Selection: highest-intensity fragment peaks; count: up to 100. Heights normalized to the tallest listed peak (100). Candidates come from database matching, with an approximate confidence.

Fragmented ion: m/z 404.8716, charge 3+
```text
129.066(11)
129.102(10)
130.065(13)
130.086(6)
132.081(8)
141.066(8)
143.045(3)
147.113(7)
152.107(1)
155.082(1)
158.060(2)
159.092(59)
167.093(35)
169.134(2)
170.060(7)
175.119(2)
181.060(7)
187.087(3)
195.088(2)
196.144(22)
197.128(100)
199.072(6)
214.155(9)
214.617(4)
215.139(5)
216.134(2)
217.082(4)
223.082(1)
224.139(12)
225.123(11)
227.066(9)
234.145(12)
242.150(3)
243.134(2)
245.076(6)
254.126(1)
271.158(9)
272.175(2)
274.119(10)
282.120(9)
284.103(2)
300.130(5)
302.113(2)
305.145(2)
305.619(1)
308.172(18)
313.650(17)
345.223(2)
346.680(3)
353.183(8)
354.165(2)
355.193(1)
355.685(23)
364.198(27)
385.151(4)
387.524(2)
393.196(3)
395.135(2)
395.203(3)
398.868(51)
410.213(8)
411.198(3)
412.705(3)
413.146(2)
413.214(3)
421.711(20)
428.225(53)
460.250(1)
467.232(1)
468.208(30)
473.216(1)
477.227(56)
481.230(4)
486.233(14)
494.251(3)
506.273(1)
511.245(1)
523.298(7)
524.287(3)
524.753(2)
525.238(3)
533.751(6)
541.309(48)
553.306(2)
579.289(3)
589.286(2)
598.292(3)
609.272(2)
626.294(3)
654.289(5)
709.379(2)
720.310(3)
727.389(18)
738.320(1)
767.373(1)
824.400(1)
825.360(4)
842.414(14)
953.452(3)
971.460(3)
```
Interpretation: QLEDWLH(cam)SK (confidence 0.90)
PTMs: carbamidomethylation on H7 | Formula: C54H81N15O17 | Precursor mass error: -0.4 ppm | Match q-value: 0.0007 | Protein match: DNA repair protein RAD50 (RAD50, Q92878) | Protein positions: 575-583 | Neutral mass: 1211.593 Da
Assignments:
mz,ion
147.113,y1+
234.145,y2+
428.225,y3+
214.617,y3++
541.309,y4+
271.158,y4++
727.389,y5+
364.198,y5++
842.414,y6+
421.711,y6++
971.460,y7+
486.233,y7++
242.150,b2+
533.751,b8++
129.102,y1-H2O+
130.086,y1-NH3+
216.134,y2-H2O+
410.213,y3-H2O+
411.198,y3-NH3+
523.298,y4-H2O+
524.287,y4-NH3+
709.379,y5-H2O+
355.193,y5-H2O++
355.685,y5-NH3++
824.400,y6-H2O+
412.705,y6-H2O++
953.452,y7-H2O+
477.227,y7-H2O++
224.139,b2-H2O+
225.123,b2-NH3+
353.183,b3-H2O+
354.165,b3-NH3+
468.208,b4-H2O+
654.289,b5-H2O+
767.373,b6-H2O+
481.230,b7-H2O++
525.238,b8-NH3++
214.155,a2+
398.868,precursor-H2O+++
215.139,int. LE-CO
217.082,int. ED-CO
227.066,int. ED-H2O
243.134,int. LE
245.076,int. ED
254.126,int. H(cam)S-CO
274.119,int. DW-CO
282.120,int. H(cam)S
302.113,int. DW
308.172,int. LH(cam)
395.203,int. LH(cam)S
494.251,int. WLH(cam)
159.092,imm(W)

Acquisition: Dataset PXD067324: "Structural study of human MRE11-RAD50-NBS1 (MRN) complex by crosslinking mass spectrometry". The sample derives from Homo sapiens. Sample conditions: material: purified recombinant MRN complex with ATM and DNA; strain: Expi293F (expression host); treatment: BS3 crosslinking with 80 bp dsDNA, ATP and ATM; extract: in-gel trypsin digest. Digestion was done with trypsin. Data acquired on Orbitrap Exploris 480. The software merged each recognised isotope cluster into one peak at charge 1.